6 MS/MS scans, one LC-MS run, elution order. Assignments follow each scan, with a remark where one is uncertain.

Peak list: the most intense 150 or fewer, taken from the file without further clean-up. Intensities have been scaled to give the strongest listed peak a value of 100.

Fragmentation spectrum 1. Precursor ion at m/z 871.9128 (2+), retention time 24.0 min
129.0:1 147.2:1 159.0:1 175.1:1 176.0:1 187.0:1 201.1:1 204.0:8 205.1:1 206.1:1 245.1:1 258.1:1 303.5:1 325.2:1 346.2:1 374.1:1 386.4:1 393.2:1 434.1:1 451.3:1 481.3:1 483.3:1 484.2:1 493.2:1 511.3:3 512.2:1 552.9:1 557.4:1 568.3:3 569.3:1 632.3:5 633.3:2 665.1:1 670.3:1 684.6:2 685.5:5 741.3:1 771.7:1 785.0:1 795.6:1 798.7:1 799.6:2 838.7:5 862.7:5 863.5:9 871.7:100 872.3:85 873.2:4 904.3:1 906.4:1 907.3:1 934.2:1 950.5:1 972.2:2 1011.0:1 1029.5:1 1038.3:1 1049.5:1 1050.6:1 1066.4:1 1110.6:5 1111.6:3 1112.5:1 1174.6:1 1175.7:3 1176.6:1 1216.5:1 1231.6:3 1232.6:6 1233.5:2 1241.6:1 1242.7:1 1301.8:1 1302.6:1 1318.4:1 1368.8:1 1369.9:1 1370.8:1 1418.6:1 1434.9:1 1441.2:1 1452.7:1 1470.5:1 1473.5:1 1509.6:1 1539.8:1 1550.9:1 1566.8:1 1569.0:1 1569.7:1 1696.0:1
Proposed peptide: TGSQHGPQNAAAATFQ(+0.98)R (95%)
Calculated monoisotopic mass: 1741.8132 Da | Backbone bonds with an ion: 8 of 16 | Source protein: Catenin delta-2 (Ctnnd2, O35927) | Organism: Mus musculus
Annotation: 159.0 b2 | 175.1 y1 | 346.2 a4 | 374.1 b4 | 451.3 y3 | 483.3 a5 | 493.2 b5-H2O | 511.3 b5 | 512.2 b5 isotope | 568.3 b6 | 569.3 b6 isotope | 685.5 y13++ | 785.0 b16++ | 862.7 precursor-H2O++ | 907.3 b9 | 1049.5 b11 | 1050.6 b11 isotope | 1174.6 b13-NH3 | 1175.7 y11 | 1176.6 y11 isotope | 1232.6 y12 | 1233.5 y12 isotope | 1566.8 y15-H2O

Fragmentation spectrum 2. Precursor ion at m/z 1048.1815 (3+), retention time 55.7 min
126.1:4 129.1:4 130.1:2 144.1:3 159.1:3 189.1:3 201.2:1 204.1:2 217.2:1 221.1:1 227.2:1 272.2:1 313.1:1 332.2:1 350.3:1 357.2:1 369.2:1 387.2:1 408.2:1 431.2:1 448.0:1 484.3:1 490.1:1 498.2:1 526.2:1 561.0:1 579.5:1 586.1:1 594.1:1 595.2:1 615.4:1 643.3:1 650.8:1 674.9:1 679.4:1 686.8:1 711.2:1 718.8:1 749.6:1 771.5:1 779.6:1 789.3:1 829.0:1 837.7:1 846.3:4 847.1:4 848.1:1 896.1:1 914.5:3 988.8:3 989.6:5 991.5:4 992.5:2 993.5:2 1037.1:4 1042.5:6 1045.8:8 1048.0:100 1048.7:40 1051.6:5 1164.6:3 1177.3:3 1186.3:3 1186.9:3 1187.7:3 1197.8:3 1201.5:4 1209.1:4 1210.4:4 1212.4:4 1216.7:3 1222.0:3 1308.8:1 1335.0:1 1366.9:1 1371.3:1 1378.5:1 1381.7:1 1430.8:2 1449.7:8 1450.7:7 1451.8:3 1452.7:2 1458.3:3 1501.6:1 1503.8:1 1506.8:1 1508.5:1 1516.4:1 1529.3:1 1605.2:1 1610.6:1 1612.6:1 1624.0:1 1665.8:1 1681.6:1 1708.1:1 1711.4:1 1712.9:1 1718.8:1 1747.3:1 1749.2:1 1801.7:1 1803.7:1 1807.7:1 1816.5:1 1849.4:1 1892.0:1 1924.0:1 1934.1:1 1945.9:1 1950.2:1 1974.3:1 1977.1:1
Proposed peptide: KEEQQQEEEAAALVQ(+0.98)HKLPPYVSSMDR selected as M+1 (60%); or KEEQQQEEEAAALVQHKLPPYVSSMDR selected as M+2 (30%)
Either deamidation, or the instrument picked a heavier isotope.
Source protein: WD repeat-containing protein 91 (Wdr91, Q7TMQ7) | Organism: Mus musculus
Annotation (first sequence): 272.2 y2-H2O | 369.2 b3-H2O | 387.2 b3 | 490.1 y4-H2O | 498.2 b4-NH3 | 526.2 y9++ | 595.2 y5 | 643.3 b5 | 650.8 b11++ | 779.6 y13++ | 989.6 b17++ | 1037.1 b18-H2O++ | 1045.8 b18++ | 1051.6 y9 | 1164.6 y10 | 1186.3 y21++ | 1308.8 b23-H2O++ | 1378.5 y24++ | 1712.9 b15

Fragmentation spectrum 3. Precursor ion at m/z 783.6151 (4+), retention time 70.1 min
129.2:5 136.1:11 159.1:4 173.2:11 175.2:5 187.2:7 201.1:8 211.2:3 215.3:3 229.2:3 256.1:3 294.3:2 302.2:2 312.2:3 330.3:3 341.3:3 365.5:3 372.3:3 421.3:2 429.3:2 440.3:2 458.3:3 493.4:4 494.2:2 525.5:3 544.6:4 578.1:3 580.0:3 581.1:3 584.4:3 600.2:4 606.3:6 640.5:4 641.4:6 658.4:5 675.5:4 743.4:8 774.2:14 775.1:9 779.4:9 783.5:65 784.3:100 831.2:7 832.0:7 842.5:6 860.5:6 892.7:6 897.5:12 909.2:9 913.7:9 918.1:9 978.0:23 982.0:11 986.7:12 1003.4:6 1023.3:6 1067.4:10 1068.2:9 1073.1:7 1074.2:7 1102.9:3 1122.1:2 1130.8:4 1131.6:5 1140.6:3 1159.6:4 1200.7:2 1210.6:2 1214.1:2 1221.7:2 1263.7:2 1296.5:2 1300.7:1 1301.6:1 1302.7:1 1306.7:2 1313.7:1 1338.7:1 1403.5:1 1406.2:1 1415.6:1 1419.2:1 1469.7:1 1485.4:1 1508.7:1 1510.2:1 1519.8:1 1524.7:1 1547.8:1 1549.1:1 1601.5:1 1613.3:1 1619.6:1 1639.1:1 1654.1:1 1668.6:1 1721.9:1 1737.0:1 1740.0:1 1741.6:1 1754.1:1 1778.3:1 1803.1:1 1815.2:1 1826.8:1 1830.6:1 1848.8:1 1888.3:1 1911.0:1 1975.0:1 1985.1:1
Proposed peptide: unknown

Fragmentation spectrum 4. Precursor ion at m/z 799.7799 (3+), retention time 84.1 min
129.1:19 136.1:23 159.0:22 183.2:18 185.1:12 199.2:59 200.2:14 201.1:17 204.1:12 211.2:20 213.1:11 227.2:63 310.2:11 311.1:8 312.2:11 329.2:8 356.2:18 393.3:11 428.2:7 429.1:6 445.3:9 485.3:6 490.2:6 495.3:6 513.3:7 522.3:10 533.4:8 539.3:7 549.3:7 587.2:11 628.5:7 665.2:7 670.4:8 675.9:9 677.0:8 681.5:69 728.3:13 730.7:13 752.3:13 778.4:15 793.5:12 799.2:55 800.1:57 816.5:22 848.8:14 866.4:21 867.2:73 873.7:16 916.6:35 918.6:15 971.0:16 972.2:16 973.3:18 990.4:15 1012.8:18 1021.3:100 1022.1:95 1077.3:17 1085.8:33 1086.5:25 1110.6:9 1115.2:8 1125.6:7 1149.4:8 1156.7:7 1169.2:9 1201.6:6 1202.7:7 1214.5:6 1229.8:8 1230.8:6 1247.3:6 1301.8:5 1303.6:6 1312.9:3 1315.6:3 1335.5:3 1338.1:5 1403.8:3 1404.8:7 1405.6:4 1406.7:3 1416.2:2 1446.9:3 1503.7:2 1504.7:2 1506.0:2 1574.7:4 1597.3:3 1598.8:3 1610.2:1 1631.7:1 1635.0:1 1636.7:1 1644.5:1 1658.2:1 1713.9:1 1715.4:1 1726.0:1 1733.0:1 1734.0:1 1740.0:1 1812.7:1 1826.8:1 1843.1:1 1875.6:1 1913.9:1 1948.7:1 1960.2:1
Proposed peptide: LLEPLVTQVTTLVN(+0.98)TSNKGPSGK (70%); or LLEPLVTQVTTLVNTSN(+0.98)KGPSGK (25%)
The peaks do not settle the modification site.
Source protein: Catenin alpha-2 (Ctnna2, Q61301) | Organism: Mus musculus
Annotation (first sequence): 129.1 y1-H2O | 199.2 a2 | 204.1 y2 | 227.2 b2 | 356.2 b3 | 428.2 y5-NH3 | 445.3 y5 | 670.4 y7-NH3 | 681.5 y20+++ | 752.3 y15++ | 816.5 y16++ | 867.2 y17++ | 916.6 y18++ | 973.3 y19++ | 990.4 y10 | 1012.8 y20-H2O++ | 1021.3 y20++ | 1077.3 y21-H2O++ | 1085.8 y21++ | 1202.7 y12 | 1303.6 y13 | 1404.8 y14 | 1405.6 y14 isotope | 1503.7 y15 | 1733.0 y17 | 1734.0 y17 isotope

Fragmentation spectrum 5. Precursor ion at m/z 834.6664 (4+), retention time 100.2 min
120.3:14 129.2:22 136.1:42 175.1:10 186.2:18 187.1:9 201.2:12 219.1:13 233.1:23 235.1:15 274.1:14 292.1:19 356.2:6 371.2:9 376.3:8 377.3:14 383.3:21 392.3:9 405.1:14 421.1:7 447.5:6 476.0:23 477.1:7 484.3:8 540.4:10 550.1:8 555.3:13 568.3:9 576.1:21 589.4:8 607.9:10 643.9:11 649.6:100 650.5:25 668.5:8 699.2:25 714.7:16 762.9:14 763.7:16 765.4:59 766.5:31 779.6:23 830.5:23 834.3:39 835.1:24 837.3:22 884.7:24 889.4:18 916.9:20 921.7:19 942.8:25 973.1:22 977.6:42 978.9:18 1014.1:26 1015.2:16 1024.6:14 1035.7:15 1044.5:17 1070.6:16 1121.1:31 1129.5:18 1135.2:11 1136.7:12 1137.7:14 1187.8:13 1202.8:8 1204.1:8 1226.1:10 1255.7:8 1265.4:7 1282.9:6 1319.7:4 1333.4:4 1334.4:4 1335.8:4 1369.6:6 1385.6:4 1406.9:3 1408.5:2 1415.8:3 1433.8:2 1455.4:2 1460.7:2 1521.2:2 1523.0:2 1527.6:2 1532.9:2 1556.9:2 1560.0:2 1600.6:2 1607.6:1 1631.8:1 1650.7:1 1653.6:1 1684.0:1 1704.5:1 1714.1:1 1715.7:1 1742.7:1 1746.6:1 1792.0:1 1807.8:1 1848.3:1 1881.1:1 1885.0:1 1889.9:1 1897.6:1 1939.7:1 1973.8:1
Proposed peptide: FSGLYQETCSDLYVTCQVFAEGKPLALPVR selected as M+1 (75%); or FSGLYQ(+0.98)ETCSDLYVTCQVFAEGKPLALPVR (10%); or none of these (15%)
Either deamidation, or the instrument picked a heavier isotope.
Source protein: Phosphatidylinositol 3-kinase catalytic subunit type 3 (Pik3c3, Q6PF93) | Organism: Mus musculus
Annotation (first sequence): 136.1 imm Y | 175.1 y1 | 186.2 y3++ | 235.1 b2 | 274.1 y2 | 292.1 b3 | 371.2 y3 | 377.3 a4 | 383.3 y7++ | 405.1 b4 | 447.5 y8++ | 476.0 y9++ | 484.3 y4 | 540.4 y10++ or a5 | 555.3 y5 | 568.3 b5 | 576.1 y11++ | 649.6 y12++ | 668.5 y6 | 699.2 y13++ | 762.9 y14++ | 765.4 y7 | 766.5 y7 isotope | 977.6 y26+++ | 1255.7 y23++

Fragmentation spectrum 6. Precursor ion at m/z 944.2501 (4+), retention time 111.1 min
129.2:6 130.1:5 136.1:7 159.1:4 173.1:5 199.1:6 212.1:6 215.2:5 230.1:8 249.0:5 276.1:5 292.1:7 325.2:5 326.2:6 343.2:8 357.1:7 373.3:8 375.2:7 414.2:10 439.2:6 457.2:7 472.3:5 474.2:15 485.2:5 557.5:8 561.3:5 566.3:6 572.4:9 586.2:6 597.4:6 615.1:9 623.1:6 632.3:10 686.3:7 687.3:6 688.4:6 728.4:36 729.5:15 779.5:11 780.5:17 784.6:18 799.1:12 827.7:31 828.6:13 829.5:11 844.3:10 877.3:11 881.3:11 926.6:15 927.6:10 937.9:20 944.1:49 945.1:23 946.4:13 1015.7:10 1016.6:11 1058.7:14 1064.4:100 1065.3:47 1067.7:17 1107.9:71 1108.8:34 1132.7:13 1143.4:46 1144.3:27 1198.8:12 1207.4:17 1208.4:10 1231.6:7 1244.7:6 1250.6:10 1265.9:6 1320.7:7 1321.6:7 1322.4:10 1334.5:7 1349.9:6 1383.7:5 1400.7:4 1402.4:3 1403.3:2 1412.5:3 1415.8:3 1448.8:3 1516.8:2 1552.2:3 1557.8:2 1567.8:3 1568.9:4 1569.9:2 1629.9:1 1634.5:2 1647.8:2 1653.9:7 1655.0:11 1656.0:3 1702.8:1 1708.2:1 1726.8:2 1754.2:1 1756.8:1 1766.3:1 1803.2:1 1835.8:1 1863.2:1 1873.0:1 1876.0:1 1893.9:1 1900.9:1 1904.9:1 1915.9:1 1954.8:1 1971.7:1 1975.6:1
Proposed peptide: QTIMETLEQGPMQASPNYVPIFKEIVVPSLNVAK selected as M+2 (55%); or QTIMETLEQGPMQASPNYVPIFKEIVVPSLN(+0.98)VAK selected as M+1 (40%)
Either deamidation, or the instrument picked a heavier isotope.
Source protein: Exocyst complex component 3 (Exoc3, Q6KAR6) | Organism: Mus musculus
Annotation (first sequence): 129.2 y1-H2O | 136.1 imm Y | 159.1 y3++ | 212.1 b2-H2O | 230.1 b2 | 325.2 b3-H2O | 326.2 b3-NH3 | 343.2 b3 | 414.2 y4-NH3 or y8++ | 457.2 b4-NH3 | 474.2 b4 | 586.2 b5-NH3 | 615.1 b11++ | 686.3 b6-H2O | 728.4 y7 | 729.5 y7 isotope | 827.7 y15++ or y8 | 877.3 y16++ | 881.3 y24+++ | 926.6 y9 | 927.6 y9 isotope | 946.4 b8 | 1015.7 y18++ | 1064.4 y19++ | 1107.9 y20++ | 1143.4 y21++ | 1207.4 y22++ | 1349.9 y25++ | 1653.9 y15

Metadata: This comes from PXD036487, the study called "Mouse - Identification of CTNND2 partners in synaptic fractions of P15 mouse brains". Species: Mus musculus. Sample details: strain: Swiss; material: brain synaptic membrane fraction; time: postnatal day 15. enzyme=trypsin. The instrument was Orbitrap Fusion, and the fragmentation method was HCD. MS2 resolution: low (0.5 m/z tolerance).